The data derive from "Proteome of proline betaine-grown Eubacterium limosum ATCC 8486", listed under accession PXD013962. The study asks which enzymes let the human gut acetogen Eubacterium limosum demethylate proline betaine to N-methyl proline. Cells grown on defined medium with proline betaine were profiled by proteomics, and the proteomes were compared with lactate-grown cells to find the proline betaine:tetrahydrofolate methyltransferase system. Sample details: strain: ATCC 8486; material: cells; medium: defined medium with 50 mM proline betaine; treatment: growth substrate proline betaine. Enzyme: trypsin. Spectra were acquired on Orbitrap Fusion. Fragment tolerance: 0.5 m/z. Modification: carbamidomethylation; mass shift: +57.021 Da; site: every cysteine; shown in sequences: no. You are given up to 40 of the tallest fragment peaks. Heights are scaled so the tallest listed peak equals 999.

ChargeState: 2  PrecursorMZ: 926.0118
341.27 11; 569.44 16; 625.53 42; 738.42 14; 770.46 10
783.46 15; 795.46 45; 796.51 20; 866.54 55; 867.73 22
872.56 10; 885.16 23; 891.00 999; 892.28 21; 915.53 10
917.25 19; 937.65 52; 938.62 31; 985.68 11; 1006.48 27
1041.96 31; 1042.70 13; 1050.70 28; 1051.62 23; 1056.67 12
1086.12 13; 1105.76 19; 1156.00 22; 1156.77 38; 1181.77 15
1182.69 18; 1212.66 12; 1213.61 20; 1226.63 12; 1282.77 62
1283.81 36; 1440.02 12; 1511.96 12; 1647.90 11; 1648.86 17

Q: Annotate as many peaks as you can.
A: 341.27 = y(3)+ | 625.53 = y(6)+ | 795.46 = y(8)+ | 866.54 = y(9)+ | 937.65 = y(10)+ | 1050.70 = y(11)+ | 1282.77 = y(13)+ | 569.44 = b(6)+ | 985.68 = b(10)+ | 1056.67 = b(11)+ | 1283.81 = b(14)+ | 783.46 = b(8)-H2O+ | 796.51 = y(8)+ isotope | 867.73 = y(9)+ isotope | 938.62 = y(10)+ isotope | 1051.62 = y(11)+ isotope

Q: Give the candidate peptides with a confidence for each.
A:
#1 IADLGVTMLAAGIGNIHGK	confident, 99%

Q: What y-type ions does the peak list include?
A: y3, y6, y8, y9, y10, y11 and y13.

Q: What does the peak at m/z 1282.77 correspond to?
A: The ion at m/z 1282.77 is y(13)+, corresponding to the last 13 residues (TMLAAGIGNIHGK), charge 1+.

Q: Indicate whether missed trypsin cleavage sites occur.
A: Missed cleavages: none.